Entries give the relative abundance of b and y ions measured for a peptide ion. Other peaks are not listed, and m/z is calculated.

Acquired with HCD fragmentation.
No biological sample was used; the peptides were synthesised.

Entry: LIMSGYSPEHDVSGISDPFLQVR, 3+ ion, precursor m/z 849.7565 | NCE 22
175.119,67 = y(1)
227.175,929 = b(2)
274.187,60 = y(2)
358.216,154 = b(3)
380.229,394 = y(6)++
402.246,85 = y(3)
437.743,66 = y(7)++
445.248,100 = b(4)
481.259,42 = y(8)++
502.269,50 = b(5)
515.330,51 = y(4)
537.801,39 = y(9)++
566.311,31 = y(10)++
609.828,68 = y(11)++
615.777,57 = b(11)++
659.362,11 = y(12)++
662.398,46 = y(5)
665.311,167 = b(12)++
708.827,66 = b(13)++
737.338,219 = b(14)++
752.365,55 = b(7)
759.451,826 = y(6)
785.405,56 = y(14)++
793.880,211 = b(15)++
837.396,140 = b(16)++
849.926,312 = y(15)++
874.478,266 = y(7)
894.909,192 = b(17)++
898.452,208 = y(16)++
941.968,230 = y(17)++
961.510,595 = y(8)
1016.970,17 = b(19)++
1023.500,140 = y(18)++
1052.011,299 = y(19)++
1073.512,17 = b(20)++
1074.594,32 = y(9)
1095.527,510 = y(20)++
1131.616,87 = y(10)
1137.541,11 = b(21)++
1161.047,999 = y(21)++
1217.589,41 = y(22)++
1218.648,143 = y(11)
1230.546,18 = b(11)
1317.716,19 = y(12)
1329.614,51 = b(12)
1416.646,32 = b(13)
1473.668,75 = b(14)
1586.752,18 = b(15)
1788.811,26 = b(17)

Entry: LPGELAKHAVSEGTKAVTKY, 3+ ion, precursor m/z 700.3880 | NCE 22
182.081,429 = y(1)
211.144,268 = b(2)
268.166,33 = b(3)
310.176,228 = y(2)
397.208,278 = b(4)
411.224,196 = y(3)
423.745,65 = b(8)++
434.250,94 = y(8)++
459.264,336 = b(9)++
508.798,999 = b(10)++
510.292,156 = y(4)
542.288,151 = y(10)++
552.314,229 = b(11)++
581.329,191 = y(5)
591.822,98 = y(11)++
616.835,466 = b(12)++
627.340,134 = y(12)++
645.346,135 = b(13)++
695.870,502 = y(13)++
709.424,257 = y(6)
759.917,408 = y(14)++
795.436,364 = y(15)++
810.472,66 = y(7)
844.970,440 = b(17)++
851.978,366 = y(16)++
867.493,256 = y(8)
895.494,513 = b(18)++
916.499,70 = y(17)++
945.010,936 = y(18)++
959.541,285 = b(19)++
993.536,309 = y(19)++
996.536,108 = y(9)
1083.568,307 = y(10)
1182.636,67 = y(11)

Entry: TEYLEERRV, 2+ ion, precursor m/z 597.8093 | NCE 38
118.086,12 = y(1)
231.098,999 = b(2)
274.187,105 = y(2)
280.169,170 = y(4)++
344.690,46 = y(5)++
394.161,329 = b(3)
401.233,59 = y(6)++
430.288,165 = y(3)
482.764,501 = y(7)++
507.245,48 = b(4)
539.270,121 = b(8)++
547.285,105 = y(8)++
559.331,60 = y(4)
636.288,37 = b(5)
688.374,57 = y(5)
801.458,81 = y(6)
921.431,46 = b(7)
964.521,104 = y(7)
1077.532,40 = b(8)

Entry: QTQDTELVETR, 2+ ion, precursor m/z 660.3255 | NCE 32
175.119,287 = y(1)
230.114,162 = b(2)
276.167,432 = y(2)
358.172,44 = b(3)
405.209,600 = y(3)
504.278,671 = y(4)
596.296,66 = y(10)++
617.362,742 = y(5)
746.404,604 = y(6)
847.452,913 = y(7)
962.479,999 = y(8)
1090.537,679 = y(9)
1191.585,166 = y(10)

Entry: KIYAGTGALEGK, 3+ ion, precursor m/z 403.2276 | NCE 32
147.113,328 = y(1)
204.134,999 = y(2)
223.634,82 = y(4)++
242.186,43 = b(2)
259.153,34 = y(5)++
333.177,575 = y(3)
338.187,15 = y(7)++
405.250,171 = b(3)
446.261,718 = y(4)
476.287,129 = b(4)
517.298,290 = y(5)
533.308,203 = b(5)
574.320,463 = y(6)
634.356,30 = b(6)
675.367,38 = y(7)
691.377,62 = b(7)
732.389,10 = y(8)
762.414,27 = b(8)

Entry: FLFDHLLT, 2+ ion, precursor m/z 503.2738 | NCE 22
120.066,314 = y(1)
261.160,500 = b(2)
330.661,6 = b(5)++
346.234,6 = y(3)
373.198,44 = y(6)++
387.203,87 = b(6)++
408.228,19 = b(3)
429.740,455 = y(7)++
443.745,173 = b(7)++
483.293,28 = y(4)
523.255,8 = b(4)
598.320,94 = y(5)
660.314,45 = b(5)
745.388,999 = y(6)
773.398,278 = b(6)
858.472,139 = y(7)
886.482,475 = b(7)

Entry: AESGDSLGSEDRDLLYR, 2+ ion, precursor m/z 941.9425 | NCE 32
175.119,266 = y(1)
201.087,76 = b(2)
288.119,16 = b(3)
338.182,57 = y(2)
345.140,6 = b(4)
451.266,42 = y(3)
540.278,10 = y(8)++
547.199,23 = b(6)
564.350,378 = y(4)
583.794,25 = y(9)++
612.304,53 = y(10)++
660.271,27 = b(13)++
660.284,27 = b(7)
668.846,49 = y(11)++
679.377,65 = y(5)
712.362,999 = y(12)++
716.813,8 = b(14)++
769.876,22 = y(13)++
773.355,11 = b(15)++
798.387,28 = y(14)++
804.337,4 = b(9)
835.478,114 = y(6)
841.903,351 = y(15)++
906.424,15 = y(16)++
950.505,39 = y(7)
1048.406,26 = b(11)
1204.508,19 = b(12)
1319.535,173 = b(13)
1432.619,16 = b(14)
1538.745,4 = y(13)
1545.703,28 = b(15)
1708.766,48 = b(16)

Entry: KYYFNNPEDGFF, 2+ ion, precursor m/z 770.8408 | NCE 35
166.086,999 = y(1)
292.166,105 = b(2)
313.155,389 = y(2)
415.695,114 = b(6)++
455.229,240 = b(3)
602.297,186 = b(4)
711.298,213 = y(6)
716.340,122 = b(5)
830.383,646 = b(6)
1056.479,97 = b(8)
1228.527,252 = b(10)

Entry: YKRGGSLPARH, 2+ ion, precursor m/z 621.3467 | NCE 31
156.077,161 = y(1)
292.166,44 = b(2)
448.267,91 = b(3)
475.768,97 = y(9)++
543.812,999 = b(10)++
762.426,118 = b(7)
794.427,224 = y(8)
930.516,64 = b(9)